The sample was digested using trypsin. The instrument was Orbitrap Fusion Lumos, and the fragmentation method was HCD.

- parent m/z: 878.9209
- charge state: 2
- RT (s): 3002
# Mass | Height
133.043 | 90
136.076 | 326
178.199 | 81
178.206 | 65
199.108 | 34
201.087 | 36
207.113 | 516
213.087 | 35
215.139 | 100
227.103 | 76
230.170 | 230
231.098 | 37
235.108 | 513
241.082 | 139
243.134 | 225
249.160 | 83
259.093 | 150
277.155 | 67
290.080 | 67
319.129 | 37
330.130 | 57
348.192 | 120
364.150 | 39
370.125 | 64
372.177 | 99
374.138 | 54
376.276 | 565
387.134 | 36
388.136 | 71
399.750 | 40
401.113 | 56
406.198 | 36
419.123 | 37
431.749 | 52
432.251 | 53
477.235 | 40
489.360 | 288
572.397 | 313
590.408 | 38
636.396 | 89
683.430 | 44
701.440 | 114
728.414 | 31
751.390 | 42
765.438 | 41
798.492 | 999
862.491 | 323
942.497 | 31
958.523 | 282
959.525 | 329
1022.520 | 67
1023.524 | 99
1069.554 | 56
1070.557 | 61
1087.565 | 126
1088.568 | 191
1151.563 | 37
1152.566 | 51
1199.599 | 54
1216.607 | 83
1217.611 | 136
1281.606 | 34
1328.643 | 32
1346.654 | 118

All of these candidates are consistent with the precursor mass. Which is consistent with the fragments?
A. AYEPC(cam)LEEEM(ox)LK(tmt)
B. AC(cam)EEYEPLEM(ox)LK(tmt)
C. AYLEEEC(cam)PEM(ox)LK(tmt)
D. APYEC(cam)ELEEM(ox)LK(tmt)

Selected: C, AYLEEEC(cam)PEM(ox)LK(tmt). The counts of b and y ions that match are 7 for A, 4 for B, 10 for C and 4 for D.

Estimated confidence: 99%
What each peak is: immonium C(cam) = 133.043, immonium Y = 136.076, a2 = 207.113, intact tag = 230.170, b2 = 235.108, b3 = 348.192, internal EEE-H2O = 370.125, internal LEE = 372.177, internal PEM(ox) = 374.138, y1 = 376.276, internal EC(cam)P = 387.134, internal EEE = 388.136, internal EEC(cam)-H2O = 401.113, internal YLE = 406.198, internal EEC(cam) = 419.123, b4 = 477.235, y2 = 489.360, y3-CH4SO = 572.397, y3 = 636.396, y4-CH4SO = 701.440, y4 = 765.438, y5-CH4SO = 798.492, y5 = 862.491, y6-CH4SO = 958.523, y6-CH4SO M+1 = 959.525, y6 = 1022.520, y7-CH4SO = 1087.565, y7 = 1151.563, y7 M+1 = 1152.566, y8-CH4SO = 1216.607